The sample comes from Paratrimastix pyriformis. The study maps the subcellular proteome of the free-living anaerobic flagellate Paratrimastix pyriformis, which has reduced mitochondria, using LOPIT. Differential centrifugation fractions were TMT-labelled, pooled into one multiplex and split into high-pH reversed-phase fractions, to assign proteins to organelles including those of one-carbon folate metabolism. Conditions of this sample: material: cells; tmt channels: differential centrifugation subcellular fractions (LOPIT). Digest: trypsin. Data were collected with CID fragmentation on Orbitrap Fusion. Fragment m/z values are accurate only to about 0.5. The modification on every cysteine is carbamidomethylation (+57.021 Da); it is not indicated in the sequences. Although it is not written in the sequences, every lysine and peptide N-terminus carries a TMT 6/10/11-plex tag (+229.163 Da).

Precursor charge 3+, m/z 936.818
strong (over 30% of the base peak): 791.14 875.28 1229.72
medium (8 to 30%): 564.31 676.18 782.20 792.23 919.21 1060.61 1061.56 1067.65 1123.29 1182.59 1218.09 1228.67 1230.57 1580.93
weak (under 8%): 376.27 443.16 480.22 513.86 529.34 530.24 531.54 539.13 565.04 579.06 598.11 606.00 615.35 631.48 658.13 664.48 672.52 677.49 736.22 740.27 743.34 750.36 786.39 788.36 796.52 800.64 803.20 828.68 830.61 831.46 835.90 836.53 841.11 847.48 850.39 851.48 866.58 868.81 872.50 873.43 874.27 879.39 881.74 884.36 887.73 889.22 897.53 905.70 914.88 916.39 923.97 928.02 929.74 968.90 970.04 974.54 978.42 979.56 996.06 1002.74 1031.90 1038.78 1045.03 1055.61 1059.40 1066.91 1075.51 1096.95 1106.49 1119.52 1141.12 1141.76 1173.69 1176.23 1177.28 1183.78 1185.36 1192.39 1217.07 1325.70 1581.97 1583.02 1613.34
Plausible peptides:
#1 DLAFPVGMPAPPGFGFGGGGWGMK [confident]
Modifications: only the fixed ones
Chemical formula: C127[13C]8H196N28[15N]2O31S2
Theoretical neutral mass: 2807.4333 Da
Intensity explained: 48%
Bond coverage: 12 of 23
Organism: Paratrimastix pyriformis
Residues the ladder does not order: D1-L2, P5-V6, G7-M8, P9-A10, P12-F14, G15-F16, G22-M23
Annotation:
- 791.14: y14++
- 875.28: y16++
- 1228.67: b10
- 1060.61: b8
- 564.31: y3
- 1061.56: b8 isotope
- 676.18: b4
- 1580.93: y14
- 1182.59: y10
- 1123.29: b21++
- 1183.78: y10 isotope
- 750.36: y4
- 978.42: y8
- 1217.07: b23++
- 376.27: y1
- 1581.97: y14 isotope
- 1176.23: y22++
- 529.34: b3
- 872.50: b6
- 847.48: y6-NH3
- 1325.70: b11
- 979.56: y8 isotope